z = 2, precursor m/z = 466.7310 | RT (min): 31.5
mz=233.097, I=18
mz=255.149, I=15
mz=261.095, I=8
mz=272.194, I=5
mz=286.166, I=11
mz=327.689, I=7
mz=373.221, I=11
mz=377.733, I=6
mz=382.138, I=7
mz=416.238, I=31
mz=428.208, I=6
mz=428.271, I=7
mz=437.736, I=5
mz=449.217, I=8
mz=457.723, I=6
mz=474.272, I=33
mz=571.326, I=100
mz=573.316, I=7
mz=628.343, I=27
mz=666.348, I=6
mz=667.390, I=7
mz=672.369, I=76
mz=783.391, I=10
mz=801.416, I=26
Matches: {"METPTTPR": 0.99}
Modifications: none | Molecular formula: C38H65N11O14S | Monoisotopic mass: 931.4433 Da | Backbone bonds with an ion: 5 of 7 | Precursor neutral mass: 931.447 Da | Residues the ladder does not order: T6-R8
Fragment annotation:
mz,ion
233.097,a2
255.149,y2-NH3
261.095,b2
286.166,y5(2+)
327.689,y6-H2O(2+)
373.221,y3
457.723,precursor-H2O(2+)
474.272,y4
571.326,y5
672.369,y6
801.416,y7

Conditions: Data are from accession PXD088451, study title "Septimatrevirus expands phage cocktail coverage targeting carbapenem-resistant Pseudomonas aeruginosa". The sample was digested using trypsin. The measurements were made on timsTOF HT.